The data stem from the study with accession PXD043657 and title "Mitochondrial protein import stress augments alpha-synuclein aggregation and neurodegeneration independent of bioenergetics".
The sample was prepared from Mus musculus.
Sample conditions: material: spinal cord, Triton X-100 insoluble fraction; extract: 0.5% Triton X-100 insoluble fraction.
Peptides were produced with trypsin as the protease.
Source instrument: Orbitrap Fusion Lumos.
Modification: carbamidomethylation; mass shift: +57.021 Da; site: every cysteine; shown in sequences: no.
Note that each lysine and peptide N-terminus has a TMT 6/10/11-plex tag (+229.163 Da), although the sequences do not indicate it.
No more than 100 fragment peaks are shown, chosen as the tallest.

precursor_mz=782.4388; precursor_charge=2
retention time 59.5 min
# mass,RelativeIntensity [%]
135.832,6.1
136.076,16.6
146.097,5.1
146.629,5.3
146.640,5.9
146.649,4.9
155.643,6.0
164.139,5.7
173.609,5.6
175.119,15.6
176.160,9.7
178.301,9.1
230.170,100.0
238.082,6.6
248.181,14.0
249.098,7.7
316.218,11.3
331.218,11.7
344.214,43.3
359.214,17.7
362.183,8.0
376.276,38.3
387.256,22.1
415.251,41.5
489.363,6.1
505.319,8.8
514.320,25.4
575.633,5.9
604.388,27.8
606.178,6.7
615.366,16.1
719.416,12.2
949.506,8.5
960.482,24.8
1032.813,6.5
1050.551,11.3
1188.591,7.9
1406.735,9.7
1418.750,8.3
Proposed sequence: NAVTTEDVEK (very strong)
Monoisotopic mass: 1562.8557 Da; Mass error: +4.7 ppm; Share of listed intensity explained: 66%; Bond coverage: 8 of 9; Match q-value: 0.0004; Protein match: Phosphoserine aminotransferase (Psat1, Q99K85); Protein positions: 347-356; Taxon: Mus musculus; Peptide ends: one end was not made by the enzyme; Order not shown by the fragments: T5-E6
Assignments:
376.276  y1 +K
505.319  y2 +E
604.388  y3 +V
719.416  y4 +D
949.506  y6 +TE
1050.551  y7 +T
344.214  b1 +N
415.251  b2 +A
514.320  b3 +V
615.366  b4 +T
960.482  b7 +TED
1188.591  b9 +VE
316.218  a1
387.256  a2
230.170  cleaved tag